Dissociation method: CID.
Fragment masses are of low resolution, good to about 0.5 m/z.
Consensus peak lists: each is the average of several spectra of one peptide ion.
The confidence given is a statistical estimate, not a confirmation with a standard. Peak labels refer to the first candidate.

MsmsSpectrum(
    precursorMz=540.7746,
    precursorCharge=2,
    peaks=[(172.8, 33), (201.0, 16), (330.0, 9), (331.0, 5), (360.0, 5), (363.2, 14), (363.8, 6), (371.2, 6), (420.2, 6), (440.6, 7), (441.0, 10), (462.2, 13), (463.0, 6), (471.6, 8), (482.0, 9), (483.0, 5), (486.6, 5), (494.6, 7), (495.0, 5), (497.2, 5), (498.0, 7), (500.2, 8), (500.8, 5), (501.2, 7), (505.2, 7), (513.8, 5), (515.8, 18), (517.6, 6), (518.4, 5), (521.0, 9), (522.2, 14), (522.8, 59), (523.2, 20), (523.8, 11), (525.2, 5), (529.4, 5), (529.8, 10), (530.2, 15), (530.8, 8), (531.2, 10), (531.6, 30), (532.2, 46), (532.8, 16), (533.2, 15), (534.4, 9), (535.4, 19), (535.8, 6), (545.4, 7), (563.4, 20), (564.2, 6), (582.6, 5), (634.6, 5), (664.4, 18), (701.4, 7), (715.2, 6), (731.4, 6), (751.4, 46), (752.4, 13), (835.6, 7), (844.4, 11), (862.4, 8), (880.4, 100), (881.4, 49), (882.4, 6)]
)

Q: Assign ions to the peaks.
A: 363.2 y3 +TDK, 462.2 y4 +V, 563.4 y5 +T, 664.4 y6 +T, 751.4 y7 +S, 880.4 y8 +E, 441.0 y8 2+, 201.0 b2 +SL, 545.4 y5-H2O, 862.4 y8-H2O, 500.2 b5-H2O, 532.2 precursor-H2O 2+, 752.4 y7 isotope, 881.4 y8 isotope

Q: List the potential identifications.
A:
#1 SLESTTVTDK (confidence 99%)

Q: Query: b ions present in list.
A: b2.

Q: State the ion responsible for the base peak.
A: m/z 880.4 represents y8, namely the last 8 residues (ESTTVTDK), charge 1+.

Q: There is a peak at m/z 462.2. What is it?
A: m/z 462.2 is identified as y4, representing the last 4 residues (VTDK), charge 1+.